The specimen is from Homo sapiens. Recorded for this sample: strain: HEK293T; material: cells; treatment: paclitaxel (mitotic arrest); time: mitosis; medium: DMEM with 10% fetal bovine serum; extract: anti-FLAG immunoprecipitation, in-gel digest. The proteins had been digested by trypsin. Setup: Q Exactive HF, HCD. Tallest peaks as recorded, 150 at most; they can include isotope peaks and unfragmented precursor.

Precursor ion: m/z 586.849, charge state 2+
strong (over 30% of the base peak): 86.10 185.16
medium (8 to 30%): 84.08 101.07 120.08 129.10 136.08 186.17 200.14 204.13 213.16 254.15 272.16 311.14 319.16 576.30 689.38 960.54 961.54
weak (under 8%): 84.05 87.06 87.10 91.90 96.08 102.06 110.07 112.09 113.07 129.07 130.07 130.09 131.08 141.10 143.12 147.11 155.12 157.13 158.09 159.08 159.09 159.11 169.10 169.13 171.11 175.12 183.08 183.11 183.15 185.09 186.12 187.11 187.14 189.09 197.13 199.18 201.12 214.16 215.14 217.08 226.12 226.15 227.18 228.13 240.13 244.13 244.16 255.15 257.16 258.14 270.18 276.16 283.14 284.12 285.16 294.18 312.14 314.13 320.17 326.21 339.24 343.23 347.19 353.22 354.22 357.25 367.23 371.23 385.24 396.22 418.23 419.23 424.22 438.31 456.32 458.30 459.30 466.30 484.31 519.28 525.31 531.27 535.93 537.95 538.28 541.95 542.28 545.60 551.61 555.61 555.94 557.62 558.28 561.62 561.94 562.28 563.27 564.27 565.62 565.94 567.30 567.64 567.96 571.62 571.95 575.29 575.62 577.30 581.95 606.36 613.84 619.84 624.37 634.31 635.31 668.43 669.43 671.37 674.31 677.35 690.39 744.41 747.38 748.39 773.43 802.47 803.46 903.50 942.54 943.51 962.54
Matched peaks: 147.11 -> y1 +K; 319.16 -> y2 +D[+57.0215]; 418.23 -> y3 +V; 519.28 -> y4 +T; 576.30 -> y5 +G; 689.38 -> y6 +L; 802.47 -> y7 +L; 903.50 -> y8 +T; 960.54 -> y9 +G; 213.16 -> b2 +VI; 270.18 -> b3 +G; 371.23 -> b4 +T; 484.31 -> b5 +L; 129.10 -> y1-H2O; 130.09 -> y1-NH3; 558.28 -> y5-H2O; 671.37 -> y6-H2O; 942.54 -> y9-H2O; 943.51 -> y9-NH3; 353.22 -> b4-H2O; 466.30 -> b5-H2O; 185.16 -> a2; 343.23 -> a4; 456.32 -> a5; 131.08 -> int. GT-CO; 143.12 -> int. IG-CO; 159.08 -> int. GT; 171.11 -> int. IG; 183.11 -> int. TV-H2O; 187.14 -> int. TL-CO; 197.13 -> int. TL-H2O; 199.18 -> int. LL-CO; 201.12 -> int. TV; 215.14 -> int. TL; 227.18 -> int. LL; 240.13 -> int. GTV-H2O; 254.15 -> int. IGT-H2O; 258.14 -> int. GTV; 272.16 -> int. IGT; 385.24 -> int. IGTL; 84.08 -> imm. K-NH3; 86.10 -> imm. L/I; 87.10 -> imm. L/I M+1; 186.17 -> a2 M+1; 214.16 -> b2 M+1; 320.17 -> y2 M+1; 354.22 -> b4-H2O M+1; 419.23 -> y3 M+1; 577.30 -> y5 M+1; 961.54 -> y9 M+1; 962.54 -> y9 M+2
Proposed peptide: VIGTLLGTVD[+57.0215]K
Probability: 0.70
Lower-ranked matches: VIGTLLGTVDK[+57.0215] (0.05); something unlisted (0.25)